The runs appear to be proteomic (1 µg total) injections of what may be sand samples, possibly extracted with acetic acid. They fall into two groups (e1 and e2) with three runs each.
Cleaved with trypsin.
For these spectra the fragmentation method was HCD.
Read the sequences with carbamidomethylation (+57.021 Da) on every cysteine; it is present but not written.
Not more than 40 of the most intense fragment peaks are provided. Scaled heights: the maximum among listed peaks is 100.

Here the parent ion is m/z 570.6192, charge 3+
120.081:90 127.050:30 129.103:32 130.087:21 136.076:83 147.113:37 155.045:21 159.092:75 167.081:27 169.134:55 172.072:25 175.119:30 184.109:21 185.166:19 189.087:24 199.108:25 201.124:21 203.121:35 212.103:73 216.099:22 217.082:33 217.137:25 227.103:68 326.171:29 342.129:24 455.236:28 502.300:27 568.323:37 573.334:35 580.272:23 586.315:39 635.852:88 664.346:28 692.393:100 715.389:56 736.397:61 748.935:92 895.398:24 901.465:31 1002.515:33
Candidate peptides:
1) GNPNPEVTWFINGHK (confident)
Modified residues: none
Molecular formula: C78H112N22O22
Error: +2.1 ppm
Cleavages seen: 8 of 14
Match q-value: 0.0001
Precursor neutral mass: 1708.836 Da
Order not shown by the fragments: G1-N2, P3-N4, P5-V7, N12-H14
Peak assignments:
| m/z | ion |
|---|---|
| 147.113 | y1 |
| 455.236 | y4 |
| 568.323 | y5 |
| 715.389 | y6 |
| 901.465 | y7 |
| 1002.515 | y8 |
| 664.346 | y11++ |
| 172.072 | b2 |
| 129.103 | y1-H2O |
| 130.087 | y1-NH3 |
| 155.045 | b2-NH3 |
| 326.171 | PEV internal |
| 120.081 | imm(F) |
| 159.092 | imm(W) |